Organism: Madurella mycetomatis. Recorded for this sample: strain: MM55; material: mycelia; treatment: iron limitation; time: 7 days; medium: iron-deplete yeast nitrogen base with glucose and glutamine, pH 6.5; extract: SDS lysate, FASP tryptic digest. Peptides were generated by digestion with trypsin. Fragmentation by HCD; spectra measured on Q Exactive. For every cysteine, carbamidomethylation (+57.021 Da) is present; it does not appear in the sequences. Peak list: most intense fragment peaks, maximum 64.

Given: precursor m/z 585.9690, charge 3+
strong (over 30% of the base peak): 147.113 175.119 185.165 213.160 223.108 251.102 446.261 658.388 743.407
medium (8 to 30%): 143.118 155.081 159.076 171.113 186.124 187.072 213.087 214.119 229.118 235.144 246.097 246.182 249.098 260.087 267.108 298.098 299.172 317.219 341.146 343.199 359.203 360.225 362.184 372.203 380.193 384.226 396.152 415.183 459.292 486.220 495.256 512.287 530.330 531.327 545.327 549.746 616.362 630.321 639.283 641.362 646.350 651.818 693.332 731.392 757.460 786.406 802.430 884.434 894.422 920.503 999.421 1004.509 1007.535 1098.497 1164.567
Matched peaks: y1 = 147.113, y2 = 246.182, y3 = 317.219, y4 = 446.261, y5 = 545.327, y6 = 616.362, y7 = 731.392, y8 = 802.430, y11 = 1164.567, b2 = 213.160, a2 = 185.165, internal LEH-H2O = 362.184, internal LEH = 380.193, internal DAVE = 415.183
Rank 1: IVLEHCTTADAVEAVK
ID confidence: 99%
Chemical formula: C75H126N20O26S | Backbone bonds with an ion: 10 of 15 | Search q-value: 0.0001 | Protein's organism: Madurella mycetomatis | Observed mass: 1754.885 Da | Order taken from the database: I1-V2, L3-H5, C6-T8